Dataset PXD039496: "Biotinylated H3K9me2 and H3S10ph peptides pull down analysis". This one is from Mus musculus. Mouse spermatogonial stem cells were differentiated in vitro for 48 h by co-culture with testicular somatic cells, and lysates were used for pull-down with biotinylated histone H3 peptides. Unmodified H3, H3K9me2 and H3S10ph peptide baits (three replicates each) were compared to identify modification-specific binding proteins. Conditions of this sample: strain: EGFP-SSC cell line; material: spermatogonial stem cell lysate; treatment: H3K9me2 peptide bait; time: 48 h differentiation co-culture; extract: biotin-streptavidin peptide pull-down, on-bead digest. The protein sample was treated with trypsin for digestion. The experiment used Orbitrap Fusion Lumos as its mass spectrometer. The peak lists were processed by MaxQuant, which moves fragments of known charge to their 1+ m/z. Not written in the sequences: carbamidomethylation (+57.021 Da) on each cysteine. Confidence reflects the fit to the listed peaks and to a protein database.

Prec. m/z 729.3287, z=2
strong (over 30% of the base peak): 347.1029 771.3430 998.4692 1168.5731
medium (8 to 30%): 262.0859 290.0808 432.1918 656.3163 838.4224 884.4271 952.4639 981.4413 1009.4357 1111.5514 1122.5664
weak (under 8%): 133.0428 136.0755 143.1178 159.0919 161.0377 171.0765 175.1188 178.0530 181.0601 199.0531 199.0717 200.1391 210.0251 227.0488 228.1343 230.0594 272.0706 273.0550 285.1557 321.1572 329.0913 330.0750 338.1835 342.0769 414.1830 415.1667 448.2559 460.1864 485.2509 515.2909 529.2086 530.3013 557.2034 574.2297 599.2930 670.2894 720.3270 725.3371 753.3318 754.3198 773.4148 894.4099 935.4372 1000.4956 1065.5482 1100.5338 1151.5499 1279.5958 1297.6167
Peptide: CEGINIS[Formyl]GNFYR
ID confidence: high, 90%
Modifications: formylation on S7
Formula: C62H92N18O21S
Precursor error: +1.6 ppm
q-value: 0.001
Residues whose order the peaks leave open: none
Labelled peaks:
| m/z | ion |
|---|---|
| 998.4692 | y8 |
| 347.1029 | b3 |
| 1168.5731 | y10 |
| 771.3430 | y6 |
| 290.0808 | b2 |
| 884.4271 | y7 |
| 262.0859 | a2 |
| 1111.5514 | y9 |
| 432.1918 | a4 |
| 656.3163 | y5 |
| 981.4413 | y8-NH3 |
| 175.1188 | y1 |
| 133.0428 | a1 |
| 460.1864 | b4 |
| 1297.6167 | y11 |
| 1151.5499 | y10-NH3 |
| 228.1343 | int(IN) |
| 753.3318 | y6-H2O |
| 720.3270 | precursor-H2O^2+ |
| 329.0913 | b3-H2O |
| 485.2509 | y3 |
| 338.1835 | y2 |
| 574.2297 | b5 |
| 272.0706 | b2-H2O |
| 136.0755 | imm(Y) |
| 200.1391 | int(IN-CO) |
| 557.2034 | b5-NH3 |
| 285.1557 | int(GIN) |
| 1279.5958 | y11-H2O |
| 321.1572 | y2-NH3 |
| 754.3198 | y6-NH3 |
| 599.2930 | y4 |
| 670.2894 | b6-NH3 |